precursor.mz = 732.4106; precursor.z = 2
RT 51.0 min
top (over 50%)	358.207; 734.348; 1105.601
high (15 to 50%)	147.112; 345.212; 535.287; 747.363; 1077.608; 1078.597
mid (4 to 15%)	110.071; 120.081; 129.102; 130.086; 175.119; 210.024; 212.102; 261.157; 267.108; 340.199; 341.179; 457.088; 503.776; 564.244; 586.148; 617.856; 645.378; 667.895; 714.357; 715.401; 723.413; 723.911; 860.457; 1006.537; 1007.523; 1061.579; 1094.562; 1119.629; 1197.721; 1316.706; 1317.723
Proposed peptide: EHGGSIVNIIVPTK
Probability correct: 0.80
Competing matches: other (prob. 0.20)
Neutral mass: 1462.807 Da
Matched peaks: y3 345.212; y1 147.112; y1-H2O 129.102; b2 267.108; y12 1197.721; precursor-NH3^2+ 723.911; precursor-H2O^2+ 723.413; b11 1119.629; b13 1317.723; y1-NH3 130.086; H immonium 110.071; y13^2+ 667.895
Probably mixed in: LDFLRPYTVPNK/2 at m/z 731.90, with y2 261.157; y3 358.207; b8 1006.537; b9 1105.601; b11 1316.706

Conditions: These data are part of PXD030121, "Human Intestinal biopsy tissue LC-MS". The sample originates from Homo sapiens. The sample: material: colon biopsy tissue; clinical group: severe ulcerative colitis; treatment: none (no infliximab history). The digest was prepared with trypsin. The peptide ions were fragmented by HCD; the mass spectrometer was Orbitrap Exploris 480.